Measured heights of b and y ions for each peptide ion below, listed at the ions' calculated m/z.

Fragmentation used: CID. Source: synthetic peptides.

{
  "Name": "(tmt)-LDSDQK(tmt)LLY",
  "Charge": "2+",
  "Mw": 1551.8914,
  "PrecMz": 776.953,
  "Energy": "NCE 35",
  "mz": [343.254, 686.416, 629.874, 660.340, 573.332, 458.281, 893.566, 1095.625, 548.316, 605.829, 1210.652, 545.313, 765.507, 788.399, 1008.593],
  "rel": [100, 89, 52, 27, 18, 14, 14, 10, 8, 8, 5, 2, 2, 1, 1],
  "assignment": ["b1", "b8++", "b7++", "b4", "b6++", "b2", "y5", "y7", "y7++", "y8++", "y8", "b3", "y4", "b5", "y6"]
}

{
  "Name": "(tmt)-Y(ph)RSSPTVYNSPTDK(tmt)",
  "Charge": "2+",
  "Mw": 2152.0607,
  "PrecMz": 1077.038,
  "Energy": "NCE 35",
  "mz": [1777.800, 376.276, 1053.541, 889.403, 689.403, 1350.710, 776.435, 1377.640, 890.478, 840.941, 1263.597, 1680.875, 1001.465, 1152.610, 1100.534, 1437.742, 491.303, 629.301, 803.365, 1524.774, 473.200, 900.418, 1253.657, 1464.672, 1662.773, 592.350, 831.890, 627.332, 716.333, 719.375, 732.840, 1561.725, 675.859],
  "rel": [100, 90, 51, 41, 38, 35, 24, 23, 18, 17, 17, 16, 12, 11, 10, 10, 8, 7, 6, 6, 5, 4, 4, 4, 4, 3, 3, 2, 2, 2, 2, 2, 1],
  "assignment": ["b13", "y1", "y7", "b13++", "y4", "y10", "y5", "b9", "y6", "y13++", "b8", "y13", "b6", "y8", "b7", "y11", "y2", "b2", "b4", "y12", "b1", "b5", "y9", "b10", "b12", "y3", "b12++", "y9++", "b3", "y11++", "b10++", "b11", "y10++"]
}

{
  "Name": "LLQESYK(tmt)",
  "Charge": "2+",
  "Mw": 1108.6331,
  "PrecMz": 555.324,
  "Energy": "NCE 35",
  "mz": [442.240, 376.276, 539.339, 755.414, 626.371, 484.277, 571.309, 355.234, 734.372, 498.782, 883.472, 227.175, 378.210],
  "rel": [100, 88, 83, 56, 55, 29, 22, 21, 21, 15, 15, 7, 2],
  "assignment": ["y5++", "y1", "y2", "y4", "y3", "b4", "b5", "b3", "b6", "y6++", "y5", "b2", "y4++"]
}

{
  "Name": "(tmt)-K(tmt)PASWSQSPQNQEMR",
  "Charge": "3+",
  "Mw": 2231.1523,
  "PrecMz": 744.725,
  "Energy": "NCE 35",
  "mz": [665.880, 902.415, 622.364, 587.428, 964.007, 714.406, 558.334, 989.447, 1029.528, 1330.752, 677.304, 514.818, 306.159, 778.435, 805.362, 421.779, 451.711, 695.812, 1028.629, 1204.537, 563.261, 602.772, 684.481, 294.218, 559.256, 835.457, 1117.505, 1115.661, 378.263, 435.202, 774.847, 842.550, 1645.739, 342.744, 495.227, 755.518, 823.373, 899.486, 1243.720, 339.155, 403.185, 1390.617, 1477.649],
  "rel": [100, 90, 76, 53, 47, 41, 39, 37, 31, 31, 29, 25, 22, 22, 22, 20, 20, 18, 16, 16, 12, 12, 12, 10, 10, 10, 10, 8, 6, 6, 6, 6, 6, 4, 4, 4, 4, 4, 4, 2, 2, 2, 2],
  "assignment": ["b8++", "y7", "b7++", "b1", "b13++", "b9++", "b6++", "y8", "b14++", "b8", "y5", "b5++", "y2", "b10++", "y6", "b4++", "y7++", "y11++", "b5", "y10", "y4", "y10++", "b2", "b1++", "y9++", "b11++", "y9", "b6", "b3++", "y3", "y13++", "b4", "y14", "b2++", "y8++", "b3", "y14++", "b12++", "b7", "y5++", "y6++", "y11", "y12"]
}

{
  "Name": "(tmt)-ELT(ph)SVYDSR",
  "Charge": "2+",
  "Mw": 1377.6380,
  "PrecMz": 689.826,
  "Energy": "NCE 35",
  "mz": [262.151, 1117.502, 726.342, 1020.440, 359.213, 377.178, 540.241],
  "rel": [100, 86, 71, 57, 14, 14, 14],
  "assignment": ["y2", "b7", "y6", "y8", "b1", "y3", "y4"]
}

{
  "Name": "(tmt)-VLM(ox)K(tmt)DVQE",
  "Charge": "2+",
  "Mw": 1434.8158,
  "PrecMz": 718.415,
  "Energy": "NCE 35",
  "mz": [531.325, 644.889, 580.859, 329.239, 442.323, 1107.592, 847.472, 473.812, 589.358, 994.508, 1160.711, 554.299, 1061.643, 276.119],
  "rel": [100, 67, 50, 28, 24, 22, 15, 11, 11, 11, 6, 4, 4, 2],
  "assignment": ["b5++", "b7++", "b6++", "b1", "b2", "y7", "y5", "b4++", "b3", "y6", "b6", "y7++", "b5", "y2"]
}

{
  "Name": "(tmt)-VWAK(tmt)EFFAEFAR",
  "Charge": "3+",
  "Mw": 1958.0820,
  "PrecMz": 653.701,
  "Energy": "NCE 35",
  "mz": [783.940, 815.933, 719.418, 857.474, 610.366, 722.893, 393.224, 892.992, 536.831, 683.900, 329.239, 887.441, 472.310, 740.373, 515.318, 522.267, 593.304, 1016.484, 586.355, 687.374],
  "rel": [100, 81, 31, 27, 24, 19, 18, 18, 16, 12, 11, 11, 9, 8, 6, 6, 5, 5, 4, 4],
  "assignment": ["b9++", "y11++", "b8++", "b10++", "b6++", "y10++", "y3", "b11++", "b5++", "b7++", "b1", "y7", "b4++", "y6", "b2", "y4", "y5", "y8", "b3", "y9++"]
}

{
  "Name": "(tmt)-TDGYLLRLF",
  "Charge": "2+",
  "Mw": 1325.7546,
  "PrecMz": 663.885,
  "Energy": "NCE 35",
  "mz": [446.245, 881.524, 524.803, 779.414, 581.345, 331.218, 996.551, 892.498, 503.266, 435.271, 548.355, 279.170],
  "rel": [100, 89, 22, 10, 9, 7, 7, 5, 3, 2, 2, 1],
  "assignment": ["b2", "y7", "b7++", "b5", "b8++", "b1", "y8", "b6", "b3", "y3", "y4", "y2"]
}

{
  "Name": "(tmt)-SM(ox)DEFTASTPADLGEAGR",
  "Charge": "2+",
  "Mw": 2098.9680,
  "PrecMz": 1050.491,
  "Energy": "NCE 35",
  "mz": [602.326, 1498.657, 1521.718, 885.442, 579.265, 986.490, 1073.522, 1245.607, 708.307, 1027.460, 1144.559, 1215.540, 1392.675],
  "rel": [100, 38, 38, 31, 23, 23, 15, 15, 8, 8, 8, 8, 8],
  "assignment": ["y6", "b12", "y15", "y9", "b3", "y10", "y11", "y13", "b4", "b7", "y12", "b9", "y14"]
}

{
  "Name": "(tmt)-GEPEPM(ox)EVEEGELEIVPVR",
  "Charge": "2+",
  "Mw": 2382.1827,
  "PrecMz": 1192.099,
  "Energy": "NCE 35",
  "mz": [642.330, 1011.583, 416.234, 1140.626, 825.519, 1967.963, 1368.737, 1741.868, 1269.668, 583.393, 1372.614, 1114.529, 371.240, 1015.460, 1243.571, 470.309, 1497.780, 871.438, 1558.678, 712.435, 822.911, 1800.805, 954.562, 1913.889, 513.287, 984.485, 739.382, 886.418, 1671.762, 1429.635, 935.959, 1049.006, 1644.815],
  "rel": [100, 79, 76, 49, 45, 43, 41, 40, 33, 32, 25, 21, 17, 17, 16, 15, 15, 13, 13, 12, 12, 11, 8, 8, 7, 7, 6, 5, 5, 3, 1, 1, 1],
  "assignment": ["b4", "y9", "b2", "y10", "y7", "y17", "y12", "y15", "y11", "y5", "b10", "b8", "y3", "b7", "b9", "y4", "y13", "y15++", "b12", "y6", "y14++", "b14", "y8", "b15", "b3", "y17++", "b5", "b6", "b13", "b11", "y16++", "y18++", "y14"]
}

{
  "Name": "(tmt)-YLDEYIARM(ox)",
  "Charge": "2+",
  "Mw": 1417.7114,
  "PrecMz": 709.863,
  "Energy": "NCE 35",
  "mz": [621.345, 627.340, 798.381, 669.339, 750.387, 913.450, 1026.535, 393.191],
  "rel": [100, 56, 56, 22, 22, 22, 22, 11],
  "assignment": ["b3", "b8++", "y6", "y5", "b4", "b5", "b6", "y3"]
}